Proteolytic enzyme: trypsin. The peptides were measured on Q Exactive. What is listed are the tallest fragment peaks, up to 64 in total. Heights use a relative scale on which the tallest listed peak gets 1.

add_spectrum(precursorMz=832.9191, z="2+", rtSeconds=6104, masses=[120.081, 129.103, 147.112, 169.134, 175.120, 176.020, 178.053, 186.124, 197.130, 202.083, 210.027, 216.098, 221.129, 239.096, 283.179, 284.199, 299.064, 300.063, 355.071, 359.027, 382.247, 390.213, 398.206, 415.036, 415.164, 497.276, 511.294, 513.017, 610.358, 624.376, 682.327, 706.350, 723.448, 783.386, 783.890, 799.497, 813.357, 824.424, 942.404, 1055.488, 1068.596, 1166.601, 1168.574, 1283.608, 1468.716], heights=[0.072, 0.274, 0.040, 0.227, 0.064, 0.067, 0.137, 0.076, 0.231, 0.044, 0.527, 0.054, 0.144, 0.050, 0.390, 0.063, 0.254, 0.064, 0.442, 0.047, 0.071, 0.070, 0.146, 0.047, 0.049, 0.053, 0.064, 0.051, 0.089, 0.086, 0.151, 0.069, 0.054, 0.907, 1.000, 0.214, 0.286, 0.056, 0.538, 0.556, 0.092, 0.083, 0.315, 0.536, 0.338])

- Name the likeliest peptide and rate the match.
  VPGKDIIEMYENTR (secure, 99%)

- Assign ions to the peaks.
  y13(2+) 13C at 783.890 | y13(2+) at 783.386 | y8 at 1055.488 | y7 at 942.404 | y10 at 1283.608 | int PGK at 283.179 | y12 at 1468.716 | y9 at 1168.574 | y6 at 813.357 | b2 at 197.130 | a2 at 169.134 | y5 at 682.327 | int PGKD at 398.206 | b6 at 610.358 | int PGKDII at 624.376 | int GK at 186.124 | b4 at 382.247 | y3 at 390.213 | y11(2+) at 706.350 | int PGKDI at 511.294 | y1 at 175.120 | b7 at 723.448 | int NT at 216.098 | b5 at 497.276